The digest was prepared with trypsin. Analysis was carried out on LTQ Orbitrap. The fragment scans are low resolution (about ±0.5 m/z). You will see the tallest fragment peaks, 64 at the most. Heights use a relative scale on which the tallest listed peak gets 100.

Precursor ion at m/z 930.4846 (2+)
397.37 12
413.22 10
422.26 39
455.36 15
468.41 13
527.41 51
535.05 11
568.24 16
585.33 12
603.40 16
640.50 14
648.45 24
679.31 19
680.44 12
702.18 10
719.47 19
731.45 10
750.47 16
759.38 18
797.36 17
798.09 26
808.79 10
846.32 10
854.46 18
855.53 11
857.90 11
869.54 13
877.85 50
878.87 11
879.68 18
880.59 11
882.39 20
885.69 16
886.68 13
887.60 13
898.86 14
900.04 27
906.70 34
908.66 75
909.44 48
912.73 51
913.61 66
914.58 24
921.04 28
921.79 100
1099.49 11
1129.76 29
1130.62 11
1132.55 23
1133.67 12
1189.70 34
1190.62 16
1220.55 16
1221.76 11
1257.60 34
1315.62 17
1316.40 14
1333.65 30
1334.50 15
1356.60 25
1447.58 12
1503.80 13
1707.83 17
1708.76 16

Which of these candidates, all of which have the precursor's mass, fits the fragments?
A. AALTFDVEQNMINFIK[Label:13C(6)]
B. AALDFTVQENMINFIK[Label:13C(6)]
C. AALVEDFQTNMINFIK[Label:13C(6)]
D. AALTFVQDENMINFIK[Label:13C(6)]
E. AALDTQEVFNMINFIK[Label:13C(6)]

Selected: D, AALTFVQDENMINFIK[Label:13C(6)].

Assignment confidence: firm, 99%
Interpreted peaks: 921.79 [parent-H2O++], 527.41 [y(4)], 1257.60 [y(10)], 1333.65 [b(12)], 1129.76 [y(9)], 1356.60 [y(11)], 1315.62 [b(12)-H2O], 1707.83 [b(15)], 1220.55 [b(11)], 1708.76 [b(15) isotope], 885.69 [y(7)], 603.40 [b(6)], 1334.50 [b(12) isotope], 640.50 [y(5)], 1503.80 [y(12)], 1447.58 [b(13)], 585.33 [b(6)-H2O], 1130.62 [y(9) isotope], 731.45 [b(7)], 846.32 [b(8)], 413.22 [y(3)]